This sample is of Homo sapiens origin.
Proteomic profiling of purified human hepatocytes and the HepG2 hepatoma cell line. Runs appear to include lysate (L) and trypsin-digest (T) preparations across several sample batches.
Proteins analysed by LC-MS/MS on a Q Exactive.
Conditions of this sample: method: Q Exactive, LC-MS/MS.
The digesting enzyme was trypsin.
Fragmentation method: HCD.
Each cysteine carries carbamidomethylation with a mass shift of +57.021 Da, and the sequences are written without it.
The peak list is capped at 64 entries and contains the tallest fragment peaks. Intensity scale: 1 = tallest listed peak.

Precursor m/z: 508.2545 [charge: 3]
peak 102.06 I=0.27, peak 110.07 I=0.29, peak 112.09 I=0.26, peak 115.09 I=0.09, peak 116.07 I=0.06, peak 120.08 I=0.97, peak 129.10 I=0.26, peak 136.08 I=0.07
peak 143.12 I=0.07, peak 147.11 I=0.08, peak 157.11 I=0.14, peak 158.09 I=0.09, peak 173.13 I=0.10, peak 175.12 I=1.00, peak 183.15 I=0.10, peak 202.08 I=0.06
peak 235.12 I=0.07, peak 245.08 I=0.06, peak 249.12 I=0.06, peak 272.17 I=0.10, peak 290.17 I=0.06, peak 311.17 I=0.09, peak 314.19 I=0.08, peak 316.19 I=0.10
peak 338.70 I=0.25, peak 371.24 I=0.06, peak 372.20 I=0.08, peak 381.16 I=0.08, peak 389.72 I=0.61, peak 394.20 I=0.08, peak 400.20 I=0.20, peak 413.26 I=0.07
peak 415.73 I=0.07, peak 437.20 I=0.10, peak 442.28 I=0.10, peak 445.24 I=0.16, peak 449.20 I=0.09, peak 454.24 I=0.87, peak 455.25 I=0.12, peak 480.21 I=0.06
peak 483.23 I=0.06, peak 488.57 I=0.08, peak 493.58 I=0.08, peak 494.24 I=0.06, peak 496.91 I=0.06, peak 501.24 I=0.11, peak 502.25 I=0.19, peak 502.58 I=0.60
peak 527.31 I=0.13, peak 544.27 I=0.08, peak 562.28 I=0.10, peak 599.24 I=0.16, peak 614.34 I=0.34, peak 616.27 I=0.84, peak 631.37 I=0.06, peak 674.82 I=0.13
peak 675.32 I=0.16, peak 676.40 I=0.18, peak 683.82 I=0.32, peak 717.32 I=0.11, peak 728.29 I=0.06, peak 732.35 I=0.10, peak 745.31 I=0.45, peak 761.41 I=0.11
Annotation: 102.06: imm E, 112.09: imm R-NH3, 120.08: imm F, 157.11: y1-H2O, 158.09: y1-NH3, 175.12: y1, 202.08: internal SN, 245.08: internal DE, 314.19: y2-NH3, 316.19: y5²⁺, 372.20: a4, 389.72: y6²⁺, 400.20: b4, 413.26: y3-NH3, 445.24: y7-H2O²⁺, 454.24: y7²⁺, 483.23: b5-H2O, 501.24: b5, 502.25: p-H2O³⁺, 502.58: p-NH3³⁺, 527.31: y4-NH3, 562.28: y9²⁺, 599.24: b6-NH3, 614.34: y5-NH3, 616.27: b6, 631.37: y5, 674.82: b12²⁺, 675.32: b12²⁺ M+1, 683.82: y12²⁺, 717.32: a7, 728.29: b7-NH3, 745.31: b7, 761.41: y6-NH3
Potential peptides: {"RGGETDEFSNVRR": "high, 99%"}
Chemical formula: C61H99N23O23
Calculated monoisotopic mass: 1521.7284 Da
Precursor mass error: +8.7 ppm
Matched intensity: 74%
Cleavages seen: 7 of 12
Protein: Acyl-CoA-binding domain-containing protein 5 (ACBD5, Q5T8D3)
Organism: Homo sapiens
Residues whose order the peaks leave open: G2-E4, S9-R12